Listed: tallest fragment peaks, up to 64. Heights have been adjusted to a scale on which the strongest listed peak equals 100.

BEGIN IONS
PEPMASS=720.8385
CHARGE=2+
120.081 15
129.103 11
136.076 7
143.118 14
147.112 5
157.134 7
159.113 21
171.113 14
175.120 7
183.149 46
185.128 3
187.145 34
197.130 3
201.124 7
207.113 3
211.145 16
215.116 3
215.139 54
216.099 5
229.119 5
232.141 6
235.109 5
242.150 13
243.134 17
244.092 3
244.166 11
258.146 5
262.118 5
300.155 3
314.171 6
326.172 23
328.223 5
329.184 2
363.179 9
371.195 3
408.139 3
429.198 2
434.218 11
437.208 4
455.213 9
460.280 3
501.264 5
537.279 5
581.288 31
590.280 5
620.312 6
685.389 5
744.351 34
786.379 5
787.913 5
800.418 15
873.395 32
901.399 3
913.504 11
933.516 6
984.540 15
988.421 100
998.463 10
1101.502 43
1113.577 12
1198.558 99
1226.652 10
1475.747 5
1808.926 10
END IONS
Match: LEPLDEYFAMGR
P(correct): 90%
Molecular formula: C65H97N15O20S
Precursor mass error: -9.1 ppm
Intensity explained: 64%
Bond coverage: 10 of 11
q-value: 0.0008
Taxon: Verticillium dahliae
What each peak is: y1 at 175.120, y2 at 232.141, y3 at 363.179, y4 at 434.218, y5 at 581.288, y6 at 744.351, y7 at 873.395, y8 at 988.421, y9 at 1101.502, y10 at 1198.558, b2 at 243.134, y2-17 at 215.116, a2 at 215.139, PL-28 internal at 183.149, LD-28 internal at 201.124, PL internal at 211.145, LD internal at 229.119, PLD internal at 326.172, DEY internal at 408.139, EPLD internal at 455.213, Imm-F at 120.081, Imm-Y at 136.076

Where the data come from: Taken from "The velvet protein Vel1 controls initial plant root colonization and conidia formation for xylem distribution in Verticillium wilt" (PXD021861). Sample from Verticillium dahliae JR2. Experimental condition: strain: JR2; material: mycelium; medium: potato dextrose medium; time: 72 h growth; extract: GFP-Trap affinity pull-down. Proteins were digested with trypsin. Source instrument: Q Exactive HF. Fragment peaks have been charge-reduced to 1+ wherever their charge could be determined.